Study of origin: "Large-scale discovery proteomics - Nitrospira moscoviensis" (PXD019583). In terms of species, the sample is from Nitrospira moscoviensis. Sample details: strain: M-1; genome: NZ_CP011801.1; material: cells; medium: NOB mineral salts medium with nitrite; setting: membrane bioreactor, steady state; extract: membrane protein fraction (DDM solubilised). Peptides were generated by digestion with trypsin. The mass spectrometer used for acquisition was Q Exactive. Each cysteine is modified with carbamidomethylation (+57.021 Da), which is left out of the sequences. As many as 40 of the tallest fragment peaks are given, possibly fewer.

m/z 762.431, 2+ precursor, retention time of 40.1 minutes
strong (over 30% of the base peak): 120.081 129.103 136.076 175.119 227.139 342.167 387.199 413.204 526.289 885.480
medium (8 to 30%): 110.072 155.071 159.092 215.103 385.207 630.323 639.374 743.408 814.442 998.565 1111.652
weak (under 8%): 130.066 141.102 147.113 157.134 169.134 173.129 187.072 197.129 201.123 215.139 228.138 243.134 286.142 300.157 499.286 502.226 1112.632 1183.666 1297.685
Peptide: (+27.99)-VVDALIAALKDPDR, probability 0.90
Calculated monoisotopic mass: 1522.8355 Da
Matched intensity: 69%
Bonds covered: 11 of 13
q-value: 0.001
Stretches of unproven order: V1-V2, P12-D13
Assigned peaks: {"387.199": "y3", "413.204": "b4", "342.167": "b3", "175.119": "y1", "885.480": "y8", "526.289": "b5", "227.139": "b2", "998.565": "y9", "814.442": "y7", "639.374": "b6", "743.408": "y6", "1111.652": "y10", "215.103": "int. VD", "630.323": "y5", "385.207": "a4", "502.226": "y4", "286.142": "int. VDA", "300.157": "int. DAL", "187.072": "int. DA"}